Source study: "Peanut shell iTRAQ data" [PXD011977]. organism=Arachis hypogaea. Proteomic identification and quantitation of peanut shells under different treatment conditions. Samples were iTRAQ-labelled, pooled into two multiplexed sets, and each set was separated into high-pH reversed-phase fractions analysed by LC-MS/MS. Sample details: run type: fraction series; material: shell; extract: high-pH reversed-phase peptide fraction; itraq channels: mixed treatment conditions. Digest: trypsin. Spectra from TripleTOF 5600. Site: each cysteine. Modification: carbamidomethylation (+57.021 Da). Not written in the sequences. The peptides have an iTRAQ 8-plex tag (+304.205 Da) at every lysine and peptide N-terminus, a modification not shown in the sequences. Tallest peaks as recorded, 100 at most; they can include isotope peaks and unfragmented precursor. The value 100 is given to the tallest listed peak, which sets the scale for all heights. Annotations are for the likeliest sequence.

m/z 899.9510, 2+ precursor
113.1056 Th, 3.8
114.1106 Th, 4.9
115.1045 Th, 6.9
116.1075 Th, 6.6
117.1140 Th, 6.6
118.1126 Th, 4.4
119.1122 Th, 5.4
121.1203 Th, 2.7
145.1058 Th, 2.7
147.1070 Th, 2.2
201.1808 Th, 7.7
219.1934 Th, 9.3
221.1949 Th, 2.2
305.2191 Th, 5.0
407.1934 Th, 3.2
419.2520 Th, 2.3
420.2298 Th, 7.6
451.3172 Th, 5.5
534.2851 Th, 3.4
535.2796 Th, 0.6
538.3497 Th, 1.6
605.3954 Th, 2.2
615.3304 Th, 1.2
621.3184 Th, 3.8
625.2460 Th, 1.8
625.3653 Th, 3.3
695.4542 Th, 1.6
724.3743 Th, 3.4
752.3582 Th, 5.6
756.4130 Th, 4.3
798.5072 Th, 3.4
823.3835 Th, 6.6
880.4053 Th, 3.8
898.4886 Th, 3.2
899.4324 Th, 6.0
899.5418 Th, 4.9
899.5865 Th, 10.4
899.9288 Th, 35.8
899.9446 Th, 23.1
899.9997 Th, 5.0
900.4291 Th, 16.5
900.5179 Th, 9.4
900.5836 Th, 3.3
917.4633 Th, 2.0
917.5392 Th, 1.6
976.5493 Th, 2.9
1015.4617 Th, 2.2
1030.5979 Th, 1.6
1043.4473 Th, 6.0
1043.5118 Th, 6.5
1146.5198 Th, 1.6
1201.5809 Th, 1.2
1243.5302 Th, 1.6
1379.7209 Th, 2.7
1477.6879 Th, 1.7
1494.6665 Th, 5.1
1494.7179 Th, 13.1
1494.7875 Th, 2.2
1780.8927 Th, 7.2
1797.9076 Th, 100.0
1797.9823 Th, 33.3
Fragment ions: 899.9446: prec^2 | 115.1045: tag reporter | 116.1075: tag reporter | 117.1140: tag reporter | 823.3835: b5 | 752.3582: b4 | 451.3172: y1 | 119.1122: tag reporter | 114.1106: tag reporter | 118.1126: tag reporter | 756.4130: y4 | 113.1056: tag reporter | 621.3184: b3 | 880.4053: b6 | 534.2851: b2 | 121.1203: tag reporter | 1243.5302: b9-H2O | 538.3497: y2
Assignment: DNSMAGYMSSK
Confidence: 90%
Elemental formula: C61[13C]14H123N19[15N]2O25S2
Precursor mass error: +1.3 ppm
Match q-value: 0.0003
Measured neutral mass: 1797.887 Da